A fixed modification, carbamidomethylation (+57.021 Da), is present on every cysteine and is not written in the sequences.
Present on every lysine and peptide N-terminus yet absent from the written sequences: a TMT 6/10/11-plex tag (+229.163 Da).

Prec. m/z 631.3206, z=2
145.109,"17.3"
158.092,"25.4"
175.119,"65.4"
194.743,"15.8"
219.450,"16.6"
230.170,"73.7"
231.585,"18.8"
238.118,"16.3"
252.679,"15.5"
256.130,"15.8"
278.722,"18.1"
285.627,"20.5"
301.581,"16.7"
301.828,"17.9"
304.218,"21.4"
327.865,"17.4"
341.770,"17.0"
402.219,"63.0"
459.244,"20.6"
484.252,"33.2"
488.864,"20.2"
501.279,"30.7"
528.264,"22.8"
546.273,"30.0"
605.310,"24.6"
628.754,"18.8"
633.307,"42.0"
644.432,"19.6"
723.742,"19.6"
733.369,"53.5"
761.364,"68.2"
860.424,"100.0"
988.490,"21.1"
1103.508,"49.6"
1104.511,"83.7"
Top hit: GN(deam)GSSQPGTAR
P(correct): 0.98
Runners-up: none close
Chemical formula: C47[13C]4H85N16[15N]O20 | Calculated mass: 1260.6261 Da | Matched intensity: 61% | Backbone bonds with an ion: 6 of 10 | Organism: Homo sapiens | Residues whose order the peaks leave open: G1-N2, P7-A10
Assignments:
145.109,"17.3" [unknown]
158.092,"25.4" [y1-NH3]
175.119,"65.4" [y1]
194.743,"15.8" [unknown]
219.450,"16.6" [unknown]
230.170,"73.7" [whole tag]
231.585,"18.8" [unknown]
238.118,"16.3" [int(PGT-H2O)]
252.679,"15.5" [unknown]
256.130,"15.8" [int(PGT)]
278.722,"18.1" [unknown]
285.627,"20.5" [unknown]
301.581,"16.7" [unknown]
301.828,"17.9" [unknown]
304.218,"21.4" [unknown]
327.865,"17.4" [unknown]
341.770,"17.0" [unknown]
402.219,"63.0" [b2]
459.244,"20.6" [b3]
484.252,"33.2" [y5-NH3]
488.864,"20.2" [unknown]
501.279,"30.7" [y5]
528.264,"22.8" [b4-H2O]
546.273,"30.0" [b4]
605.310,"24.6" [a5]
628.754,"18.8" [unknown]
633.307,"42.0" [b5]
644.432,"19.6" [unknown]
723.742,"19.6" [unknown]
733.369,"53.5" [a6]
761.364,"68.2" [b6]
860.424,"100.0" [y9]
988.490,"21.1" [unknown]
1103.508,"49.6" [unknown]
1104.511,"83.7" [unknown]

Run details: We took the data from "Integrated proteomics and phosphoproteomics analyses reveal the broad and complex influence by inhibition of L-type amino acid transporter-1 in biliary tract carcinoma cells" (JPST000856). The sample was obtained from Homo sapiens. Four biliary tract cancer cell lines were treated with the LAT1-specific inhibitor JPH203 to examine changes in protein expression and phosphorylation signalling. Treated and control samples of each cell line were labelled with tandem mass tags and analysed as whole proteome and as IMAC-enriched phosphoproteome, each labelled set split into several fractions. Experimental condition: strain: KKU-213; material: biliary tract cancer cells; extract: whole proteome. Protein cleavage by trypsin. Mass spectrometer: Q Exactive.